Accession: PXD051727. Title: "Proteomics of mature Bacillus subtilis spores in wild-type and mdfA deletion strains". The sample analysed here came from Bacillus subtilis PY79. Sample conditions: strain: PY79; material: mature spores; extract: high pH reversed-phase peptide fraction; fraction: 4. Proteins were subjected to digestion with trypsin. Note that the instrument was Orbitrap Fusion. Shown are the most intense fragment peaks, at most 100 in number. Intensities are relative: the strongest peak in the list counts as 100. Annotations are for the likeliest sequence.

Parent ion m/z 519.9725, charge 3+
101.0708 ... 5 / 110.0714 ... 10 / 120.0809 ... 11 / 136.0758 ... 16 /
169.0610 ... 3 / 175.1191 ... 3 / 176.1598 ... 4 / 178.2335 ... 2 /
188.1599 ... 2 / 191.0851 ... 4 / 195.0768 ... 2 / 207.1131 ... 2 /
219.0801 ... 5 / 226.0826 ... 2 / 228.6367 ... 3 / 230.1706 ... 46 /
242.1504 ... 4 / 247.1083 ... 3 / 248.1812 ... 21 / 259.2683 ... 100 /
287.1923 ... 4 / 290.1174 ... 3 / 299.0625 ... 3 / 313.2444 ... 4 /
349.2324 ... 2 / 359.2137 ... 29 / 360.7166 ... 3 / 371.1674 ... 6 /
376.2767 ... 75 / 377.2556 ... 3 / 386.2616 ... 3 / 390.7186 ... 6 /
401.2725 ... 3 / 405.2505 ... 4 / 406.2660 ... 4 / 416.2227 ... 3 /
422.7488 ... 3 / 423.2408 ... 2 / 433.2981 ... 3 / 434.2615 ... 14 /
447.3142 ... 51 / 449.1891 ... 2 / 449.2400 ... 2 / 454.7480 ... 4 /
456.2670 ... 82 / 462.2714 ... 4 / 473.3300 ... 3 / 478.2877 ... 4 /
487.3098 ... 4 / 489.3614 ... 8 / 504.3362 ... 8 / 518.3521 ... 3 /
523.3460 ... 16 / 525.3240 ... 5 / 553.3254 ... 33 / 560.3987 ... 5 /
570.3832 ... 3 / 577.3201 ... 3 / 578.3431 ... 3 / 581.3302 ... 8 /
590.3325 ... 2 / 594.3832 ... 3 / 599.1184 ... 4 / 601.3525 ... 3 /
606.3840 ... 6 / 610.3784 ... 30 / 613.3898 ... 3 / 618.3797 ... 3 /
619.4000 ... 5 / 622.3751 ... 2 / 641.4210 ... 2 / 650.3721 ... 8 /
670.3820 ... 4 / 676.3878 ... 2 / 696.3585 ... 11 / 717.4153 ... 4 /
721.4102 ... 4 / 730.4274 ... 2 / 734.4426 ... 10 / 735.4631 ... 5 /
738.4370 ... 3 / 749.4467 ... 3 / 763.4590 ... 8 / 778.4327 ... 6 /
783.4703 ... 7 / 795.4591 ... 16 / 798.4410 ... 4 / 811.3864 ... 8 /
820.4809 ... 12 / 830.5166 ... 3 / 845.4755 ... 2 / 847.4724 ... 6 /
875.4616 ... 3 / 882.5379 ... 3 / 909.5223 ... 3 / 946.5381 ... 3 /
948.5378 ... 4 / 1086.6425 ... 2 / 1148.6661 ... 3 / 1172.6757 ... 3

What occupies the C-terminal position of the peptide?
The residue is lysine (K).

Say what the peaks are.
| m/z | ion |
|---|---|
| 376.2767 | y1 |
| 447.3142 | y2 |
| 610.3784 | y3 |
| 738.4370 | y4 |
| 795.4591 | y5 |
| 359.2137 | b1 |
| 456.2670 | b2 |
| 553.3254 | b3 |
| 650.3721 | b4 |
| 763.4590 | b5 |
| 820.4809 | b6 |
| 948.5378 | b7 |
| 721.4102 | y4-17 |
| 778.4327 | y5-17 |
| 525.3240 | a3 |
| 622.3751 | a4 |
| 735.4631 | a5 |
| 405.2505 | int(PPPI) |
| 462.2714 | int(PPPIG) |
| 590.3325 | int(PPPIGQ) |
| 101.0708 | imm(Q) |
| 136.0758 | imm(Y) |
| 230.1706 | whole tag |

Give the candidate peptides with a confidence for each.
{"[+229.1629]-EPPPIGQYAK[+229.1629]": "secure, 99%"}
Probable second peptide in the scan: [+229.1629]-GFFDDQNQK[+229.1629]/3 at m/z 519.61, with b2 434.2615, y2 504.3362, b3 581.3302, y3 618.3797, b4 696.3585, b5 811.3864